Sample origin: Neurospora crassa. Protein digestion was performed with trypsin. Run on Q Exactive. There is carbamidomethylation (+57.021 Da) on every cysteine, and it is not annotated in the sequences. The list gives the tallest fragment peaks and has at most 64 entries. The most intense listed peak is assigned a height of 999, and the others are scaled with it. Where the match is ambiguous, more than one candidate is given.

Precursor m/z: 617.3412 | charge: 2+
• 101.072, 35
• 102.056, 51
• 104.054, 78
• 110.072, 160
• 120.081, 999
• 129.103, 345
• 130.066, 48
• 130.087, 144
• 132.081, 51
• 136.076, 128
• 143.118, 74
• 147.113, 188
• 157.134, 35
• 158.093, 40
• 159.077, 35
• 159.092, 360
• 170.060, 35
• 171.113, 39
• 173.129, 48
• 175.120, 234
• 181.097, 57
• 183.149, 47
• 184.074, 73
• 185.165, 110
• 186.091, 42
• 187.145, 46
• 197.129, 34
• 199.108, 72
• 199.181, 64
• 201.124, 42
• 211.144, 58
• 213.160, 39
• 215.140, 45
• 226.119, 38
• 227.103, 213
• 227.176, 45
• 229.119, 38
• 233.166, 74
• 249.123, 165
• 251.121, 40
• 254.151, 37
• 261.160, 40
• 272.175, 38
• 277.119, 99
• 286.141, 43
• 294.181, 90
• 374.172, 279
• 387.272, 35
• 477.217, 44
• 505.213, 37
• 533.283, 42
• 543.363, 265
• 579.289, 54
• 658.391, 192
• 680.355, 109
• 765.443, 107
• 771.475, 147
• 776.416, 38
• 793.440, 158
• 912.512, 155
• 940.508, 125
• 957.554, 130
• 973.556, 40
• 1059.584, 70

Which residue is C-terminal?
It is arginine (R).

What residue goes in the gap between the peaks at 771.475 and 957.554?
The observed gap, 186.079, agrees with the residue mass of tryptophan (W), 186.079.

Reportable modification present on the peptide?
No.

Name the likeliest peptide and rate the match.
FEWLDGVIVR (90%)

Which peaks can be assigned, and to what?
imm(F) 120.081 | imm(W) 159.092 | y5 543.363 | y1 175.120 | y6 658.391 | a2 249.123 | y7 771.475 | y8 957.554 | internal VI-CO 185.165 | b2 277.119 | imm(E) 102.056 | internal LDG 286.141 | internal LD-CO 201.124 | y1-NH3 158.093 | internal VI 213.160 | internal LD 229.119 | y3 387.272

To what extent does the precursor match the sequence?
The calculated m/z is 617.3350, so the error is +10.1 ppm.

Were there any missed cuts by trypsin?
The peptide contains none.

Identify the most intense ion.
m/z 120.081 is due to imm(F), that is, the immonium ion of phenylalanine.